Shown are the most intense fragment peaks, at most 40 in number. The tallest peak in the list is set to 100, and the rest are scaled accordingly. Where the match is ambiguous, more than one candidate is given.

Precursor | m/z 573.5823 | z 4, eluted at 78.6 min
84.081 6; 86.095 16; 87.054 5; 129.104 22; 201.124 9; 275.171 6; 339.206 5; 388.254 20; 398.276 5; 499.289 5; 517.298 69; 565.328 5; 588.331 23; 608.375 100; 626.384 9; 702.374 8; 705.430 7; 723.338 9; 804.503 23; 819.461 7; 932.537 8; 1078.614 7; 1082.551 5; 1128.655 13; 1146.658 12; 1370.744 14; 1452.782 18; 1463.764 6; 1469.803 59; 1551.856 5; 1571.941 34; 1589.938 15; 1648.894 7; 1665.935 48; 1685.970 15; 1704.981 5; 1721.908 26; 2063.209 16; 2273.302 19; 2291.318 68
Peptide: EVGVKIPVVVRLEGNNAELGAK [90%]
PTMs: none; Molecular formula: C101H175N29O31; Intensity explained: 83%; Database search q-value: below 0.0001; Organism: Pseudomonas fluorescens; Measured neutral mass: 2290.300 Da; Order not shown by the fragments: E1-V2, G3-I6, P7-V8, V10-N15, G20-K22
Identified fragments: imm(K-17) (84.081), imm(L/I) (86.095), y1-18 (129.104), a2 (201.124), y3 (275.171), y4 (388.254), int GVKI (398.276), y5-18 (499.289), y5 (517.298), y6 (588.331), b6-18 (608.375), b6 (626.384), y7 (702.374), b7-18 (705.430), b8-18 (804.503), y13 (1370.744), y14-17 (1452.782), y14 (1469.803), y15-17 (1551.856), b15-18 (1571.941), b15 (1589.938), y16-17 (1648.894), y16 (1665.935), b16-18 (1685.970), y20 (2063.209), parent (2291.318)

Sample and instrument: Species: Pseudomonas fluorescens. Conditions of this sample: material: cells; medium: BHI broth; time: 24 h growth; extract: whole-cell lysate, tryptic digest. Proteins were cut into peptides with trypsin. Analysis was carried out on TripleTOF 6600.